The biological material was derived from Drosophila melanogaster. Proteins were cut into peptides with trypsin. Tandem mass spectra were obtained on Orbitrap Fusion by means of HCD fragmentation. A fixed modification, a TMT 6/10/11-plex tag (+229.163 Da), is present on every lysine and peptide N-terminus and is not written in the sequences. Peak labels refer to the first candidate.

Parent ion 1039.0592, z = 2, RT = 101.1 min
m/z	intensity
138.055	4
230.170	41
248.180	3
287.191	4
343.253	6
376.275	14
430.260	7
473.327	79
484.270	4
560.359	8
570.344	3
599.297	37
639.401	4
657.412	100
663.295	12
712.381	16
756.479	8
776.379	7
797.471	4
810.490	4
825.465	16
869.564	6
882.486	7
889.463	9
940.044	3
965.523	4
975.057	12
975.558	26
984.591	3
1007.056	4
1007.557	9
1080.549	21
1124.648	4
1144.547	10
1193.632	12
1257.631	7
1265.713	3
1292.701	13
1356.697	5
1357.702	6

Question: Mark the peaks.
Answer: 376.275 [y1 +K], 473.327 [y2 +P], 560.359 [y3 +S], 657.412 [y4 +P], 756.479 [y5 +V], 869.564 [y6 +L], 984.591 [y7 +D], 287.191 [b1 +G], 663.295 [b4 +M[Oxidation]ND], 776.379 [b5 +L], 889.463 [b6 +L], 639.401 [y4-H2O], 1124.648 [y9-CH4SO], 484.270 [b3-CH4SO], 599.297 [b4-CH4SO], 712.381 [b5-CH4SO], 825.465 [b6-CH4SO], 882.486 [b7-CH4SO], 1144.547 [b9-CH4SO], 1257.631 [b10-CH4SO], 1356.697 [b11-CH4SO], 1007.056 [parent-CH4SO^2], 230.170 [intact tag], 1007.557 [parent-CH4SO^2+i], 1357.702 [b11-CH4SO+i]

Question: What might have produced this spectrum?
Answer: GM[Oxidation]NDLLGM[Oxidation]DLVPSPK
Posterior probability: 99%

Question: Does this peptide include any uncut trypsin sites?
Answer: Zero.